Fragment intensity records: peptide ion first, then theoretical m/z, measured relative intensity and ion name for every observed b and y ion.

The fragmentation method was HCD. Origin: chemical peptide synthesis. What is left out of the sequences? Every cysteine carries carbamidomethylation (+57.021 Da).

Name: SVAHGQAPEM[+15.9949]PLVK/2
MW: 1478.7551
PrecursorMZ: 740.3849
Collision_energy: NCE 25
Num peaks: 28
147.113 126 y1
187.108 57 b2
246.181 115 y2
258.145 16 b3
395.204 504 b4
452.225 232 b5
456.318 350 y4
512.729 182 b10 2+
543.287 17 y10 2+
561.256 106 b11 2+
580.284 447 b6
603.353 98 y5
611.816 999 y11 2+
617.798 269 b12 2+
647.335 705 y12 2+
651.321 812 b7
667.332 161 b13 2+
748.374 299 b8
829.449 622 y7
877.416 124 b9
900.486 276 y8
1024.452 270 b10
1028.544 122 y9
1085.566 548 y10
1121.504 441 b11
1222.625 38 y11
1234.589 361 b12
1333.657 98 b13

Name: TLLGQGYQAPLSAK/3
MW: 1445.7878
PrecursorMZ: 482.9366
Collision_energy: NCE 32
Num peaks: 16
147.113 165 y1
215.139 530 b2
218.150 59 y2
258.163 521 y5 2+
305.182 197 y3
328.223 62 b3
385.245 69 b4
418.266 67 y4
513.303 54 b5
515.319 999 y5
570.325 209 b6
586.356 262 y6
714.414 94 y7
733.388 88 b7
877.478 58 y8
934.499 84 y9

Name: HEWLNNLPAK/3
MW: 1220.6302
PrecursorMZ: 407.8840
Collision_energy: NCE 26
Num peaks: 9
147.113 313 y1
218.150 218 y2
267.109 170 b2
315.203 999 y3
428.287 128 y4
453.188 217 b3
566.272 174 b4
680.315 314 b5
794.358 288 b6

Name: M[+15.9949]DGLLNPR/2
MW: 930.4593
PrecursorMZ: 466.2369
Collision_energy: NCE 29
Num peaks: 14
175.119 89 y1
250.153 9 y4 2+
263.070 498 b2
272.172 537 y2
306.695 5 y5 2+
320.091 306 b3
386.215 612 y3
433.175 120 b4
499.299 999 y4
546.259 23 b5
612.383 242 y5
660.302 9 b6
669.404 847 y6
784.431 387 y7

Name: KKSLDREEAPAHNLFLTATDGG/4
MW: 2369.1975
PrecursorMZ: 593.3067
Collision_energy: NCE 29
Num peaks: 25
129.102 363 b2 2+
133.061 716 y2
248.088 241 y3
257.197 61 b2
349.135 108 y4
454.909 82 b12 3+
492.923 639 b13 3+
493.767 36 b8 2+
529.285 69 b9 2+
530.618 903 b14 3+
577.812 57 b10 2+
579.641 999 b15 3+
613.330 105 b11 2+
617.336 590 b16 3+
651.018 397 b17 3+
674.697 208 b18 3+
681.860 155 b12 2+
708.380 63 b19 3+
738.881 158 b13 2+
746.722 105 b20 3+
795.423 361 b14 2+
868.958 385 b15 2+
925.500 266 b16 2+
976.023 94 b17 2+
1011.542 71 b18 2+

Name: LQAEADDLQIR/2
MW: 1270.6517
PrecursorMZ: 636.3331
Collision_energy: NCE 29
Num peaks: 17
175.119 43 y1
242.150 380 b2
288.203 34 y2
313.187 104 b3
416.262 33 y3
442.230 23 b4
513.267 3 b5
529.346 103 y4
579.791 16 y10 2+
644.373 106 y5
743.321 8 b7
759.400 136 y6
830.437 263 y7
856.405 4 b8
959.479 252 y8
1030.516 999 y9
1158.575 12 y10

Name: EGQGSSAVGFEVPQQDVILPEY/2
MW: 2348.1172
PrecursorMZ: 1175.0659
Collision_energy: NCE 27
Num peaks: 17
182.081 13 y1
311.124 33 y2
408.177 999 y3
521.261 220 y4
617.253 29 b7
716.321 92 b8
773.342 15 b9
920.411 37 b10
1049.453 91 b11
1148.522 257 b12
1201.610 57 y10
1300.678 27 y11
1373.633 24 b14
1616.719 14 b16
1715.787 19 b17
1828.871 42 b18
1941.955 65 b19

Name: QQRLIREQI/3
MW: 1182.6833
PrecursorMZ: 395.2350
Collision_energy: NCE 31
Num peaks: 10
132.102 252 y1
398.251 130 b6 2+
413.226 38 b3
462.772 999 b7 2+
526.310 82 b4
526.802 342 b8 2+
545.304 349 y4
639.394 111 b5
658.388 249 y5
771.472 85 y6

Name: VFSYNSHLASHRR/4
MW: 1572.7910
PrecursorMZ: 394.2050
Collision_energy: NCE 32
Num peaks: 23
175.119 488 y1
234.643 9 y3 2+
247.144 64 b2
247.149 64 y6 3+
278.159 13 y4 2+
292.835 29 y7 3+
313.678 58 y5 2+
321.846 20 y8 3+
331.220 11 y2
359.860 14 y9 3+
370.220 140 y6 2+
414.215 42 y10 3+
438.749 248 y7 2+
443.225 32 y11 3+
468.279 28 y3
482.265 445 y8 2+
492.248 14 y12 3+
539.287 999 y9 2+
555.311 39 y4
620.818 465 y10 2+
626.348 80 y5
664.334 525 y11 2+
739.432 41 y6